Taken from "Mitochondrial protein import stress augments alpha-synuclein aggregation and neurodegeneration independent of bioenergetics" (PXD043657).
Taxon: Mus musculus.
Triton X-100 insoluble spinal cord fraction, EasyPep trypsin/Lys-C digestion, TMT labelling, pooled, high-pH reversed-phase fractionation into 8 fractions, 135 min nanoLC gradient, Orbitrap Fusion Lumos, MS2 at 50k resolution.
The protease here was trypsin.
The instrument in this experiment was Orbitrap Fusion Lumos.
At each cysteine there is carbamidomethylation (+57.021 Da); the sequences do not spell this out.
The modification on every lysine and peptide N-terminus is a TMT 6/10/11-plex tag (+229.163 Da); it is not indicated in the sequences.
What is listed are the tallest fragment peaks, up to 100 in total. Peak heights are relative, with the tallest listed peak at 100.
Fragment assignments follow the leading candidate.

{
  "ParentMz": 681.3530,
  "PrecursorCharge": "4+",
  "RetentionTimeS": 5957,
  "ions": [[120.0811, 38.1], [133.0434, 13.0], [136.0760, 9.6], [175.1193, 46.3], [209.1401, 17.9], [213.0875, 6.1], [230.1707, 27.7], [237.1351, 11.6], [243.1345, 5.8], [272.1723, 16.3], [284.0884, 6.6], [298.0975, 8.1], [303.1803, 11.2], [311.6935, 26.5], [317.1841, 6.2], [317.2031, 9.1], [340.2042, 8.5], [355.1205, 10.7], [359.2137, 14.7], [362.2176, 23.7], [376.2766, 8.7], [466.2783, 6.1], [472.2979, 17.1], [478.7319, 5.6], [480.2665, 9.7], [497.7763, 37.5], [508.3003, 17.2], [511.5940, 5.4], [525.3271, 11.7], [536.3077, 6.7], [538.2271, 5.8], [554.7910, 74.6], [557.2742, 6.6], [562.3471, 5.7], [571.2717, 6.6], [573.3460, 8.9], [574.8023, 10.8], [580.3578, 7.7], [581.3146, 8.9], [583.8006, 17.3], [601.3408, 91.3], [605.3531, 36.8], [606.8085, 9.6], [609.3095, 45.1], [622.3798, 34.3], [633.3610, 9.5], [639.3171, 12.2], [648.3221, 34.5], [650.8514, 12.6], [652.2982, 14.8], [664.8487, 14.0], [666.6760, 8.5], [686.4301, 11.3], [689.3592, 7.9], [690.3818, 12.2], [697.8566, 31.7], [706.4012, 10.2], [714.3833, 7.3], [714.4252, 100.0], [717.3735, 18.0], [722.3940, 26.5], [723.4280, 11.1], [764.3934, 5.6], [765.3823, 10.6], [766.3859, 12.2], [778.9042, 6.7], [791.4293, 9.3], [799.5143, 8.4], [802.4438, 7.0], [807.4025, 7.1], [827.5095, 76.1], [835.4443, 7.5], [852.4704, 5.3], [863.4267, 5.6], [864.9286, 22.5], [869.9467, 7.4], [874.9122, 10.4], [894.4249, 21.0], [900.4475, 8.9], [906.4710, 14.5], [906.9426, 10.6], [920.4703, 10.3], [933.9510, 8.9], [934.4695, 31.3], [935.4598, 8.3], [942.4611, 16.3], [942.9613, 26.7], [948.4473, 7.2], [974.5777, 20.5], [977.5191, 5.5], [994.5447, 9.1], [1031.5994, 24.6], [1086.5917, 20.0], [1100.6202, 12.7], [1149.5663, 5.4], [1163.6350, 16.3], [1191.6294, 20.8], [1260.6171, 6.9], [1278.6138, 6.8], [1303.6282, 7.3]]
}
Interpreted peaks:
* 120.08 = Imm-F
* 133.04 = Imm-C(cam)
* 175.12 = y1
* 209.14 = int HV-CO
* 230.17 = whole tag
* 237.14 = int HV
* 243.13 = int LE
* 272.17 = y2
* 298.10 = int CH
* 303.18 = y5-NH3^2
* 311.69 = y5^2
* 355.12 = int GCH
* 359.21 = b1
* 362.22 = y6^2
* 472.30 = b2
* 497.78 = y9^2
* 508.30 = y4-NH3
* 525.33 = y4
* 573.35 = a3
* 583.80 = y11^2
* 601.34 = b3
* 605.35 = y5-NH3
* 622.38 = y5
* 639.32 = y12-H2O^2
* 648.32 = y12^2
* 664.85 = b9^2
* 686.43 = a4
* 697.86 = y13^2
* 706.40 = y6-NH3
* 714.38 = b10^2
* 714.43 = b4
* 723.43 = y6
* 766.39 = y14^2
* 778.90 = b11^2
* 799.51 = a5
* 827.51 = b5
* 835.44 = y7-NH3
* 852.47 = y7
* 864.93 = b13^2
* 874.91 = y16^2
* 900.45 = b14^2
* 948.45 = y17^2
* 974.58 = b6
* 977.52 = y9-NH3
* 994.54 = y9
* 1031.60 = b7
* 1149.57 = y11-NH3
* 1163.64 = a8
* 1191.63 = b8
* 1278.61 = y12-NH3
Sequence: ELELLFGCHVEGDAAETPPRPR
Estimated probability: 99%
Modifications: only the fixed ones
Calculated monoisotopic mass: 2721.3747 Da
Error: +3.0 ppm
Share of listed intensity explained: 63%
Bonds covered: 19 of 21
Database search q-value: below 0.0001
Taxon: Mus musculus
Observed mass: 2721.383 Da